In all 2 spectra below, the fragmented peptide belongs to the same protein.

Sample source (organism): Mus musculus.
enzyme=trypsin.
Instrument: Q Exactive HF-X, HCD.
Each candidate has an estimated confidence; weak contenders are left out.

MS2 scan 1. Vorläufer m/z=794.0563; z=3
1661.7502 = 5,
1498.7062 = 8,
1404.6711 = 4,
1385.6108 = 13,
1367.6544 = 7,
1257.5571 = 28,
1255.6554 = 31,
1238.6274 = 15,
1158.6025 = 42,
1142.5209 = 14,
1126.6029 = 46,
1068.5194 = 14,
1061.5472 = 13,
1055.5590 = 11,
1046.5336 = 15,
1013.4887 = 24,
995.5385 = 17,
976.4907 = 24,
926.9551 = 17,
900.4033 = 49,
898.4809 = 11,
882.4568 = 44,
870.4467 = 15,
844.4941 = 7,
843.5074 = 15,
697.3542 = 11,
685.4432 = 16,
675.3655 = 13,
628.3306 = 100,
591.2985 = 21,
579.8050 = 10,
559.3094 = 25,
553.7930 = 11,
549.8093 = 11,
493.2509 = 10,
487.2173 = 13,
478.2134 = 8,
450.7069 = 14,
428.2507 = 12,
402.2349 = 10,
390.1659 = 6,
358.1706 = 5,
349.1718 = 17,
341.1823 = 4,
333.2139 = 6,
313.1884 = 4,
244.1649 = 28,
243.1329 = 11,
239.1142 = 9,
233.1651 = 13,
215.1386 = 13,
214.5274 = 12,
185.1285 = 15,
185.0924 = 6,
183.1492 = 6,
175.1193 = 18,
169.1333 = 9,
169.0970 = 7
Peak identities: 349.1718 y3 | 478.2134 y4 | 591.2985 y5 | 882.4568 y7 | 995.5385 y8 | 1238.6274 y10 | 1367.6544 y11 | 926.9551 y15(2+) | 243.1329 b2 | 900.4033 b7 | 450.7069 b7(2+) | 1013.4887 b8 | 1142.5209 b9 | 1257.5571 b10 | 1385.6108 b11 | 1498.7062 b12 | 1661.7502 b13 | 553.7930 y9-NH3(2+) | 215.1386 a2
Leading candidate: LEEREQDIEDQLYKLESDK
Match confidence: secure, 99%
Another precursor seems to contribute: FLEHKGPVFAPPYEPLPESVK (3+), giving 333.2139 y3 | 559.3094 y5 | 898.4809 y8 | 1055.5590 b9 | 1061.5472 y9 | 1126.6029 b10 | 1158.6025 y10 | 1255.6554 y11

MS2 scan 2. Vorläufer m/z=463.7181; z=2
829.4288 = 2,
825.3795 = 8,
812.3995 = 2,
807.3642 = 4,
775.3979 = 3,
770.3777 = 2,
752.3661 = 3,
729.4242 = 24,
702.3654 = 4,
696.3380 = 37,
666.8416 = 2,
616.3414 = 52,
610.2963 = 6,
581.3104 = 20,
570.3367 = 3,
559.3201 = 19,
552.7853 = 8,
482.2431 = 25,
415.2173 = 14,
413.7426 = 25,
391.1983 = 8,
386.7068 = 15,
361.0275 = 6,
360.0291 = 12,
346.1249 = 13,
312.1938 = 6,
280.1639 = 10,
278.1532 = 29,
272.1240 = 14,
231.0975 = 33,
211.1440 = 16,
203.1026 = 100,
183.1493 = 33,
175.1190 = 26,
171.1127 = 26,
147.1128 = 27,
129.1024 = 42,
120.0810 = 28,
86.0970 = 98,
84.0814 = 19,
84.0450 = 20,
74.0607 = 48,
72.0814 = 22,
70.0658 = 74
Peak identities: 147.1128 y1 | 278.1532 y2 | 482.2431 y4 | 581.3104 y5 | 696.3380 y6 | 825.3795 y7 | 231.0975 b2 | 346.1249 b3 | 129.1024 y1-H2O | 807.3642 y7-H2O | 74.0607 a1 | 203.1026 a2 | 272.1240 internal DVG | 72.0814 immonium V | 84.0450 immonium E-H2O | 84.0814 immonium K-NH3 | 120.0810 immonium F
Leading candidate: TEDVGFMK
Match confidence: secure, 99%

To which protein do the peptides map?
E3 ubiquitin-protein ligase TRIM8 (Trim8, Q99PJ2).

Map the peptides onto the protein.
LEEREQDIEDQLYKLESDK (200-218), TEDVGFMK (293-300).

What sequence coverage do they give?
The coverage comes to 27 of 551 residues, or 5%.